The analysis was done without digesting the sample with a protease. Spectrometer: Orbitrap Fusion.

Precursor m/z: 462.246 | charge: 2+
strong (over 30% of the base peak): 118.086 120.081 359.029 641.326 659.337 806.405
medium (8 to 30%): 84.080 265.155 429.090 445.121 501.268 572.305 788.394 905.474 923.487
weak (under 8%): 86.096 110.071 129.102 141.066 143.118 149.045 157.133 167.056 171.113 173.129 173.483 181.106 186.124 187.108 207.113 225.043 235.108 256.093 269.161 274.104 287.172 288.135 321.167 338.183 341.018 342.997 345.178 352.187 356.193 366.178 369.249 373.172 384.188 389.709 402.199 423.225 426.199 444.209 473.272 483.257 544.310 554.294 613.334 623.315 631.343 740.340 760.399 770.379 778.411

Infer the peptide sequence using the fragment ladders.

At charge 2+, a precursor m/z of 462.246 gives a neutral mass of 922.477 Da.

Stepping through the y ions from the C-terminus, beginning from water plus a proton (19.018):
y1 118.086: +99.068 = V
y2 265.155: +147.069 = F
y3 352.187: +87.032 = S
y4 423.225: +71.038 = A
From: last y ion; to: whole peptide (MH+); difference: 500.26 = a gap, not read here

Stepping through the b ions from the N-terminus, beginning from a proton (1.007):
b2 186.124: +185.117 = tentatively G + K, order unknown
b3 287.172: +101.048 = T
b4 402.199: +115.027 = D
b5 501.268: +99.069 = V
b6 572.305: +71.037 = A
b7 659.337: +87.032 = S
b8 806.405: +147.068 = F
From the final b ion to the full peptide (MH+, water subtracted): 99.07 = V

These steps get as far as <gap 185.117>TDVASFV, leaving the gaps open.

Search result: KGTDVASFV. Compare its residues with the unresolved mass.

185.117 = KG (calculated 185.116)
Whole peptide: calculated 922.476 Da, measured 922.477.

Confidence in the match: 99%
Annotation:
mz,ion
118.086,y1
265.155,y2
352.187,y3
423.225,y4
186.124,b2
287.172,b3
402.199,b4
501.268,b5
572.305,b6
659.337,b7
806.405,b8
269.161,b3-H2O
384.188,b4-H2O
483.257,b5-H2O
554.294,b6-H2O
641.326,b7-H2O
321.167,b7-H2O++
788.394,b8-H2O
473.272,a5
544.310,a6
631.343,a7
778.411,a8
923.487,prec
143.118,internal VA-CO
171.113,internal VA
207.113,internal SF-CO
235.108,internal SF
256.093,internal GTD-H2O
274.104,internal GTD
373.172,internal GTDV
84.080,imm(K-NH3)
120.081,imm(F)